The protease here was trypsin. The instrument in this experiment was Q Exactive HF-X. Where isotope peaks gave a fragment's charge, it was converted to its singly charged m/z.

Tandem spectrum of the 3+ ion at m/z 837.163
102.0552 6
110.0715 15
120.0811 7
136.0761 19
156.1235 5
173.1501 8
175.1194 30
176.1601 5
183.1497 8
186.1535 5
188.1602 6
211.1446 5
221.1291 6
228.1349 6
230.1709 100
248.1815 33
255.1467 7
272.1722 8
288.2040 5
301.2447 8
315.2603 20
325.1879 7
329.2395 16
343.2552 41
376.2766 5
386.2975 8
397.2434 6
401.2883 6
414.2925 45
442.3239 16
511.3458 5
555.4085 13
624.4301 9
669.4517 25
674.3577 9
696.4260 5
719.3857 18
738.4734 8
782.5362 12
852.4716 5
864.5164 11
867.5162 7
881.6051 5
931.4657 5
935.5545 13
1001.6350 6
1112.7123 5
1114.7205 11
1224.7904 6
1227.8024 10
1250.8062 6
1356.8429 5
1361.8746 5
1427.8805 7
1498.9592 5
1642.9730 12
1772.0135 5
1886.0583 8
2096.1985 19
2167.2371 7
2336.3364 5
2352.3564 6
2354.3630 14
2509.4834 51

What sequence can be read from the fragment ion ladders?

Precursor record: m/z 837.163 | charge 3+ | neutral mass 2508.467 Da.

y series, C-terminal residue first, counted from water plus a proton (19.018):
y1 175.1194: +156.1016 = R
y2 288.2040: +113.0846 = L/I
y3 401.2883: +113.0843 = L/I
y 1001.6350: +600.3467 = a gap, left open
y 1114.7205: +113.0855 = L/I
y 1227.8024: +113.0819 = L/I
y 1356.8429: +129.0405 = E
y 1427.8805: +71.0376 = A
y 1642.9730: +215.0925 = a gap that could be N + T, or Q + S
y 1772.0135: +129.0405 = E
y 1886.0583: +114.0448 = N
y 2096.1985: +210.1402 = a gap that could be L/I + P
y 2167.2371: +71.0386 = A
How far from the last y ion to MH+? 342.24 = L/I with the terminal +229.16

b series from the N-terminal end, starting value H+ (1.007):
b1 343.2552: +342.2479 = L/I with the terminal +229.16
b2 414.2925: +71.0373 = A
b3 511.3458: +97.0533 = P
b4 624.4301: +113.0843 = L/I
b5 738.4734: +114.0433 = N
b6 867.5162: +129.0428 = E

From these steps alone: (tmt)-LAPLNE[215.0925 Da]AELL[600.3467 Da]LLR. Each L may be isoleucine.

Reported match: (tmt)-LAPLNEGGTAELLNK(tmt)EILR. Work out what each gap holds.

Gap 215.0925 -> GGT (215.091)
Gap 600.3467 -> NK(tmt)E (600.343)
Whole peptide: calculated 2508.468 Da, measured 2508.467.

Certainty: high
Peak annotations: y1 +R 175.1194; y2 +L 288.2040; y3 +I 401.2883; y6 +NK(tmt)E 1001.6350; y7 +L 1114.7205; y8 +L 1227.8024; y9 +E 1356.8429; y10 +A 1427.8805; y13 +GGT 1642.9730; y14 +E 1772.0135; y15 +N 1886.0583; y17 +PL 2096.1985; y18 +A 2167.2371; b1 +(tmt)-L 343.2552; b2 +A 414.2925; b3 +P 511.3458; b4 +L 624.4301; b5 +N 738.4734; b6 +E 867.5162; a1 315.2603; a2 386.2975; precursor 2509.4834; PLN internal 325.1879; imm E 102.0552; intact tag 230.1709